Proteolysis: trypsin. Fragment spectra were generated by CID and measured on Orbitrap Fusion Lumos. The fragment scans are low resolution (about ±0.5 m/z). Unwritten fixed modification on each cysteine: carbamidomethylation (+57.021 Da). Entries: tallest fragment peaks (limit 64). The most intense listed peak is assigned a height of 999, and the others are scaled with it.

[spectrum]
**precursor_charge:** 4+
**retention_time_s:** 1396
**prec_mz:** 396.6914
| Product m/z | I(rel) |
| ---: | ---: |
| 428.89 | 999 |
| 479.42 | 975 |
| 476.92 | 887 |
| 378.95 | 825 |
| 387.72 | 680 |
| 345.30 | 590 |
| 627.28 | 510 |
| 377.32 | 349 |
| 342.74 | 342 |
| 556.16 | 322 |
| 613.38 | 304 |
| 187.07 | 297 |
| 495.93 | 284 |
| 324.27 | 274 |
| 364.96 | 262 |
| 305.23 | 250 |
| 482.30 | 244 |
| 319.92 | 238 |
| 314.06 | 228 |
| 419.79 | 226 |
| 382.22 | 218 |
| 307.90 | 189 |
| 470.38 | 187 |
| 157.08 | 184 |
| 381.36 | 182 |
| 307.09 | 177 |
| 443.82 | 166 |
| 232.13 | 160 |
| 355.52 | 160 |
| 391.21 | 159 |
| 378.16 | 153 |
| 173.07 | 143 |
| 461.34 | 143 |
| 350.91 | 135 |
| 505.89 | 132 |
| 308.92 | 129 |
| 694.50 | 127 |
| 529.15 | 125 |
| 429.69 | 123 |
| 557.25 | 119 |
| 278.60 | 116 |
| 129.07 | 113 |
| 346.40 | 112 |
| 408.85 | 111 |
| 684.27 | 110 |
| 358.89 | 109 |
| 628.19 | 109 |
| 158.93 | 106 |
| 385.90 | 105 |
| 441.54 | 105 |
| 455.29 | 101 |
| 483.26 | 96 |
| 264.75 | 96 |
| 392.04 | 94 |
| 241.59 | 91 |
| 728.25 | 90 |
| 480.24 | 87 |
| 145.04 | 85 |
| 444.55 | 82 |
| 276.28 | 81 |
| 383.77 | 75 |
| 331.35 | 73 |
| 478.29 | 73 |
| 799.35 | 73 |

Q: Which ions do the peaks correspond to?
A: 232.13 y(2), 345.30 y(3), 482.30 y(4), 613.38 y(5), 684.27 y(6), 342.74 y(6)^2+, 428.89 y(8)^2+, 479.42 y(9)^2+, 377.32 y(11)^3+, 187.07 b(2), 455.29 b(4), 556.16 b(5), 278.60 b(5)^2+, 627.28 b(6), 728.25 b(7), 364.96 b(7)^2+, 799.35 b(8), 483.26 y(4) isotope, 557.25 b(5) isotope, 628.19 b(6) isotope

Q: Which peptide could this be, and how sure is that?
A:
1. GEHMTATATAMHLGR 99%

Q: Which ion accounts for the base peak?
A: m/z 428.89 is due to y(8)^2+, that is, the last 8 residues (ATAMHLGR), charge 2+.

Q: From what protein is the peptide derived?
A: Competence protein ComA (H641_06618, U1GD43), residues 96 to 110.

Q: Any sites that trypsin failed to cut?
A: Missed cleavages: none.